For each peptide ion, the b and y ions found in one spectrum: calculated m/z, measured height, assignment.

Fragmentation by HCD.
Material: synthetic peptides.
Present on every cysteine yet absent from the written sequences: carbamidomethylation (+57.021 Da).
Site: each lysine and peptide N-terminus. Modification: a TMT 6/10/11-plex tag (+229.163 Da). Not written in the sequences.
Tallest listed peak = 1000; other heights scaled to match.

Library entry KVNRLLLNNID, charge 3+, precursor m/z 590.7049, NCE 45
ion 134.045: 255 y1 / ion 247.129: 127 y2 / ion 294.218: 255 b1(2+)
ion 343.752: 255 b2(2+) / ion 400.773: 291 b3(2+) / ion 478.824: 618 b4(2+)
ion 535.366: 309 b5(2+) / ion 587.428: 182 b1 / ion 591.908: 527 b6(2+)
ion 648.450: 364 b7(2+) / ion 705.471: 1000 b8(2+) / ion 762.493: 545 b9(2+)

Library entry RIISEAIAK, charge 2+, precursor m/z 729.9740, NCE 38
ion 376.276: 1000 y1 / ion 386.271: 490 b1 / ion 447.313: 490 y2
ion 560.397: 160 y3 / ion 631.434: 290 y4 / ion 760.477: 120 y5
ion 828.514: 260 b5 / ion 847.509: 210 y6 / ion 899.551: 100 b6
ion 960.593: 130 y7 / ion 1012.635: 120 b7 / ion 1073.677: 260 y8
ion 1083.672: 220 b8

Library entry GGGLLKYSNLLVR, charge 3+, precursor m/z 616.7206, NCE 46
ion 175.119: 1000 y1 / ion 274.187: 110 y2 / ion 287.192: 90 b1
ion 344.213: 80 b2 / ion 387.271: 100 y3 / ion 401.235: 330 b3
ion 492.834: 620 b6(2+) / ion 500.355: 100 y4 / ion 514.319: 600 b4
ion 574.366: 180 b7(2+) / ion 611.379: 40 y8(2+) / ion 614.398: 80 y5
ion 617.882: 250 b8(2+) / ion 627.403: 350 b5 / ion 667.922: 30 y9(2+)
ion 674.903: 930 b9(2+) / ion 701.430: 160 y6 / ion 731.445: 100 b10(2+)
ion 781.485: 30 y12(2+) / ion 787.987: 10 b11(2+) / ion 864.494: 200 y7
ion 1221.752: 40 y8 / ion 1334.836: 20 y9 / ion 1348.799: 20 b9
ion 1461.883: 50 b10

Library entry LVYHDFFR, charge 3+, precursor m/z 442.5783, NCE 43
ion 175.119: 280 y1 / ion 322.187: 70 y2 / ion 343.254: 1000 b1
ion 361.174: 50 y5(2+) / ion 371.726: 10 b4(2+) / ion 429.240: 40 b5(2+)
ion 442.323: 610 b2 / ion 469.256: 290 y3 / ion 584.283: 180 y4
ion 605.386: 140 b3 / ion 721.342: 40 y5 / ion 884.405: 10 y6